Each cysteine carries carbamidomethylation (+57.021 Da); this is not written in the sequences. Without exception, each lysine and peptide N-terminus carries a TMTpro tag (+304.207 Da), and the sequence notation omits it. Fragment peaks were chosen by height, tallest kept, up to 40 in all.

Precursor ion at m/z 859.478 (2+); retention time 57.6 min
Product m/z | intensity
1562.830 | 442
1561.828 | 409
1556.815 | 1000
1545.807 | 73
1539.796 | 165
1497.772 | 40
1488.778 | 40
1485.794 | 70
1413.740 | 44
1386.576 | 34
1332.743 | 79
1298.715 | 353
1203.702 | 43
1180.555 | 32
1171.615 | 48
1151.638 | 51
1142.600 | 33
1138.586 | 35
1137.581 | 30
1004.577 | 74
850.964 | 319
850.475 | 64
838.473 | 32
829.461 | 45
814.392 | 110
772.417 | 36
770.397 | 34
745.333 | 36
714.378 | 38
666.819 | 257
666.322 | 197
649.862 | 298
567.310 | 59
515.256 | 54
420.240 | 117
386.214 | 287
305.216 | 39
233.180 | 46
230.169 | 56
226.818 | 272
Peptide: DFFGKEPNR, secure
Mods: only the fixed ones | Calculated monoisotopic mass: 1716.9444 Da | Explained intensity: 35% | Backbone bonds with an ion: 6 of 8 | Source protein: Chaperone protein DnaK (dnaK, Q6MNF8) | Location: 347-355 | Organism: Bdellovibrio bacteriovorus | Neutral mass: 1716.941 Da
Peak annotations:
mz,ion
305.216,tag ion
386.214,y3
420.240,b1
515.256,y4
567.310,b2
649.862,y8^2+
714.378,b3
772.417,b8^2+
850.475,precursor-18^2+
850.964,precursor-17^2+
1004.577,y6
1151.638,y7
1203.702,b5
1298.715,y8
1332.743,b6

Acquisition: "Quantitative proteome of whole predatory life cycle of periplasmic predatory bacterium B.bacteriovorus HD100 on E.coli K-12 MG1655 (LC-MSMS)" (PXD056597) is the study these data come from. Sample origin: Bdellovibrio bacteriovorus HD100. Sample conditions: strain: HD100 and K-12 MG1655; material: cell pellet; genotype: wild type; medium: Ca/HEPES buffer. Digest: trypsin. Instrument used: Orbitrap Fusion Lumos.